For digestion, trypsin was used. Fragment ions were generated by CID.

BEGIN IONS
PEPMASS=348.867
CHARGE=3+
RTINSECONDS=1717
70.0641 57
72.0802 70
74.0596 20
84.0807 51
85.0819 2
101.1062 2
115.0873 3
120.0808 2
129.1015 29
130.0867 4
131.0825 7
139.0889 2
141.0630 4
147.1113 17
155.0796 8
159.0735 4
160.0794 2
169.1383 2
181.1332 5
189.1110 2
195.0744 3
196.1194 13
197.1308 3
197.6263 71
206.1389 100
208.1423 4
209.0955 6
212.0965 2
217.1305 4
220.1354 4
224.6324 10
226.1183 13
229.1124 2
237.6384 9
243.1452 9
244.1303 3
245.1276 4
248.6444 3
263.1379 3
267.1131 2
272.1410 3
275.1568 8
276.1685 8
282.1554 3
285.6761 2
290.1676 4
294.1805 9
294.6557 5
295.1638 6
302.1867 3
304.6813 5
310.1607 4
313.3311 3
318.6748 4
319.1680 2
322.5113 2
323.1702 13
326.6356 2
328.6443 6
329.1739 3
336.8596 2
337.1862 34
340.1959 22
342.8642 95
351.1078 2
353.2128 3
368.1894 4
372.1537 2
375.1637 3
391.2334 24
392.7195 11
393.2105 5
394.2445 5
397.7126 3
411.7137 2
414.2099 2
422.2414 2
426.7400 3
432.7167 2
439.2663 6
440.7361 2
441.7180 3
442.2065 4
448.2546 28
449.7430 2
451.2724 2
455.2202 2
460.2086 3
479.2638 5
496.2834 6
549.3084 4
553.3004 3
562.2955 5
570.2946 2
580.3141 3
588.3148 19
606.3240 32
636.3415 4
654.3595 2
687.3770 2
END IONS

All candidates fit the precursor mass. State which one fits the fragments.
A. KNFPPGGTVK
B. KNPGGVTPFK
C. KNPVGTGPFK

It is C, KNPVGTGPFK.

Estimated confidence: 0.99
Interpreted peaks: 70.0641: Imm-P, 72.0802: Imm-V, 74.0596: y1²⁺, 84.0807: Imm-K-NH3, 101.1062: a1, 120.0808: Imm-F, 129.1015: y1-H2O, 130.0867: y1-NH3, 147.1113: y1, 155.0796: int. GP, 196.1194: y3²⁺, 220.1354: b4²⁺, 224.6324: y4²⁺, 226.1183: b2-NH3, 243.1452: b2, 245.1276: int. PF, 248.6444: b5²⁺, 275.1568: y5²⁺, 276.1685: y2-H2O, 290.1676: b6-H2O²⁺, 294.1805: y2, 294.6557: y6-H2O²⁺, 318.6748: b7-H2O²⁺, 319.1680: b7-NH3²⁺, 323.1702: b3-NH3, 340.1959: b3, 342.8642: p-H2O³⁺, 368.1894: int. NPVG, 391.2334: y3, 392.7195: y8-H2O²⁺, 393.2105: y8-NH3²⁺, 422.2414: b4-NH3, 439.2663: b4, 440.7361: b9-H2O²⁺, 448.2546: y4, 449.7430: b9²⁺, 479.2638: b5-NH3, 496.2834: b5, 549.3084: y5, 580.3141: b6-NH3, 588.3148: y6-H2O, 606.3240: y6, 636.3415: b7-H2O, 654.3595: b7, 687.3770: y7-H2O